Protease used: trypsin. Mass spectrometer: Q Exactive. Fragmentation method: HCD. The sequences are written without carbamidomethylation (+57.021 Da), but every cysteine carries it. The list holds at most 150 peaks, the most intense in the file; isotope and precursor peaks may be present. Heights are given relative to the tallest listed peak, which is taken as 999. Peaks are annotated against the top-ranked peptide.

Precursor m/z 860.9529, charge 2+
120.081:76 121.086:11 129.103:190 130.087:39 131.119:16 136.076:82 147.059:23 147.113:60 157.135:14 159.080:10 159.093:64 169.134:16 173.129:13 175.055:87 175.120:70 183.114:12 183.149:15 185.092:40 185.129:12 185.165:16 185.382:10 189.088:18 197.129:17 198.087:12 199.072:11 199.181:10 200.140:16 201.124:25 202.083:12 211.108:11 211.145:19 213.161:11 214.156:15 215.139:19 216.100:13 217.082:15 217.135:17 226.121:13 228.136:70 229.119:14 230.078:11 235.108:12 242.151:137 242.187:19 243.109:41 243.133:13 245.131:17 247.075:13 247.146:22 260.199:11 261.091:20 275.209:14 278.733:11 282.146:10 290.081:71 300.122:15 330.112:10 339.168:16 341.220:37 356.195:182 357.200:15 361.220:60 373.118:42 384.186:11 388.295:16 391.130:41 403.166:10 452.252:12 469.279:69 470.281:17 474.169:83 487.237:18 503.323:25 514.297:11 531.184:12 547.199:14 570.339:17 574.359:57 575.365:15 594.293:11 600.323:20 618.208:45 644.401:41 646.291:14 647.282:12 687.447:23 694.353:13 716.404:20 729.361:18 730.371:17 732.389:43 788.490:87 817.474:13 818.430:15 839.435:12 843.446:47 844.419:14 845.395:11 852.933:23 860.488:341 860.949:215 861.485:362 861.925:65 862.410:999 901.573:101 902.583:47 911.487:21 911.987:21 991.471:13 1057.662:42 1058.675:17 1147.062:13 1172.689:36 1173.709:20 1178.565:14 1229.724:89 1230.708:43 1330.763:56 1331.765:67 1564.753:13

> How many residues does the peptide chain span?
Residue count: 16.

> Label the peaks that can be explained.
147.11 [y1+ +K], 275.21 [y2+ +K], 388.30 [y3+ +L], 503.32 [y4+ +D], 574.36 [y5+ +A], 687.45 [y6+ +I], 788.49 [y7+ +T], 901.57 [y8+ +I], 1057.66 [y10+ +GV], 1172.69 [y11+ +D], 1229.72 [y12+ +G], 1330.76 [y13+ +T], 716.40 [y14++ +T], 175.06 [b1+ +[Carbamyl]-M], 290.08 [b2+ +D], 391.13 [b3+ +T], 129.10 [y1-H2O+], 130.09 [y1-NH3+], 373.12 [b3-H2O+], 474.17 [b4-H2O+], 531.18 [b5-H2O+], 147.06 [a1+], 860.95 [precursor++], 230.08 [internal GDG], 575.37 [y5+ isotope], 902.58 [y8+ isotope], 1058.68 [y10+ isotope], 1331.77 [y13+ isotope]

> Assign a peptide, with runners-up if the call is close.
[Carbamyl]-MDTTGDGVITIADLKK
Match confidence: 0.90

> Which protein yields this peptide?
EF-hand domain-containing protein (NEMVEDRAFT_v1g131227, A7STK5), residues 124 to 139 (shared; other genes: 1).

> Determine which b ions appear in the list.
b1, b2 and b3.

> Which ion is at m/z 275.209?
Ion: y2+. m/z: 275.209. Corresponds to the last 2 residues (KK), charge 1+.

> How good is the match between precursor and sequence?
Calculation gives m/z 860.9429, hence an error of +11.6 ppm.